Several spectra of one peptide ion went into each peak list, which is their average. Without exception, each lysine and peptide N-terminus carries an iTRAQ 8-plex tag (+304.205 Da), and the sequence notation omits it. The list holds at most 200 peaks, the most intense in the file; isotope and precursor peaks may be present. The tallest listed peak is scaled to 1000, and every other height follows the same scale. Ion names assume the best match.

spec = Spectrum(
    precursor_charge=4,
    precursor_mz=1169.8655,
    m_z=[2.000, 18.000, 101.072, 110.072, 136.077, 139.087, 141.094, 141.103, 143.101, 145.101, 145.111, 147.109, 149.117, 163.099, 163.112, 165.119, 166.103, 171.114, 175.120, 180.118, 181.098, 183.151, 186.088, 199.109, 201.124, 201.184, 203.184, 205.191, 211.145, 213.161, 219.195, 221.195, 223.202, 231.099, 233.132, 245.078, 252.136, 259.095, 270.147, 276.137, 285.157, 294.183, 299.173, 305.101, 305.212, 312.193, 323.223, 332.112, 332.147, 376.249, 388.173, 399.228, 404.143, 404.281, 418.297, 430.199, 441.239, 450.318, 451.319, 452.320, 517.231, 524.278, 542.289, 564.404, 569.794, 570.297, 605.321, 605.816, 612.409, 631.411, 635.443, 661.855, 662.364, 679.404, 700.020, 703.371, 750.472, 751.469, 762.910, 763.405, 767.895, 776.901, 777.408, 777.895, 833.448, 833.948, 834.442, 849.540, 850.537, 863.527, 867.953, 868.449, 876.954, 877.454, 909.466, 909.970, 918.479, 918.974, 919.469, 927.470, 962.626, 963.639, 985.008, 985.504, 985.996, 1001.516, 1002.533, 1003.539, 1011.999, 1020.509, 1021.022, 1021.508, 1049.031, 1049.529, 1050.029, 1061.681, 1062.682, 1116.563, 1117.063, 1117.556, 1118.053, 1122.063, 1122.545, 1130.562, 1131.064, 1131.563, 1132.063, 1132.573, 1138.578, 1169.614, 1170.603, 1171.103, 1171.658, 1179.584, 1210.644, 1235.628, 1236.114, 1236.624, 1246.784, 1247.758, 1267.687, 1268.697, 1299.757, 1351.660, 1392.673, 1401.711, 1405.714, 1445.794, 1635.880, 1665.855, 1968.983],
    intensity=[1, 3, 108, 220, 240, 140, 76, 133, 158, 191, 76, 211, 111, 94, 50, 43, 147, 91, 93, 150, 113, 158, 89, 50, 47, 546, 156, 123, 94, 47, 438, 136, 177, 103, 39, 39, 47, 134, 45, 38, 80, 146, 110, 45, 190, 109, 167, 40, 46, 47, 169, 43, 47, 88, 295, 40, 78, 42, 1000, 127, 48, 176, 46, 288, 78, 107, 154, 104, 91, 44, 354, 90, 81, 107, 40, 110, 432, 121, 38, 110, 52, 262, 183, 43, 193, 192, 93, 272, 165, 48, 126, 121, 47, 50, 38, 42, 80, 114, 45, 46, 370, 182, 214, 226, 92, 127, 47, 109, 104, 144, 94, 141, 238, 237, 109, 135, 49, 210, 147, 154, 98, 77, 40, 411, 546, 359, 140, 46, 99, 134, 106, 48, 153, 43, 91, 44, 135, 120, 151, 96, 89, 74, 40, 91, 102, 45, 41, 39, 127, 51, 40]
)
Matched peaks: 451.319 = y1; 564.404 = y2; 635.443 = y3; 750.472 = y4; 849.540 = y5; 962.626 = y6; 1061.681 = y7; 1246.784 = y9; 418.297 = b1; 763.405 = b4; 1001.516 = b6; 1138.578 = b7; 569.794 = b7^2; 605.321 = b8^2; 661.855 = b9^2; 776.901 = b11^2; 1665.855 = b12; 833.448 = b12^2; 876.954 = b13^2; 927.470 = b14^2; 1968.983 = b15; 985.008 = b15^2; 1020.509 = b16^2; 1049.031 = b17^2; 1130.562 = b18^2; 1235.628 = b20^2; 1405.714 = b10-H2O; 703.371 = b10-H2O^2; 767.895 = b11-H2O^2; 867.953 = b13-H2O^2; 918.479 = b14-H2O^2; 1011.999 = b16-NH3^2; 1122.063 = b18-NH3^2; 1392.673 = b23-NH3^2; 171.114 = int LG; 183.151 = int PI-CO; 186.088 = int GQ; 201.124 = int LS; 211.145 = int PI; 213.161 = int VL; 231.099 = int ET; 259.095 = int EE; 285.157 = int GQV; 294.183 = int PIT-H2O; 299.173 = int LGQ; 312.193 = int PIT; 332.147 = int TET; 399.228 = int LVDA; 441.239 = int PITE; 542.289 = int PITET; 101.072 = imm. Q; 110.072 = imm. H; 136.077 = imm. Y; 305.212 = tag ion; 452.320 = y1 isotope; 570.297 = b7^2 isotope; 605.816 = b8^2 isotope; 662.364 = b9^2 isotope; 751.469 = y4 isotope; 777.408 = b11^2 isotope; 833.948 = b12^2 isotope; 834.442 = b12^2 2nd isotope; 850.537 = y5 isotope; 868.449 = b13-H2O^2 isotope; 877.454 = b13^2 isotope; 918.974 = b14-H2O^2 isotope; 919.469 = b14-H2O^2 2nd isotope; 963.639 = y6 isotope; 985.504 = b15^2 isotope; 985.996 = b15^2 2nd isotope; 1002.533 = b6 isotope; 1021.022 = b16^2 isotope; 1021.508 = b16^2 2nd isotope; 1049.529 = b17^2 isotope; 1050.029 = b17^2 2nd isotope; 1062.682 = y7 isotope; 1131.064 = b18^2 isotope; 1131.563 = b18^2 2nd isotope; 1132.063 = b18^2 3rd isotope
Peptide call: ISEETHHALTELSTN(+0.98)AGYPITETLSGSGDLGQVLVDAIK
Conf.: 0.99
Modified residues: deamidation on N15
Theoretical neutral mass: 4675.4330 Da
Matched intensity: 63%
Protein: Universal stress protein A (uspA, P0AED0)

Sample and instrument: In terms of species, the sample is from Escherichia coli. Note that fragmentation was by HCD.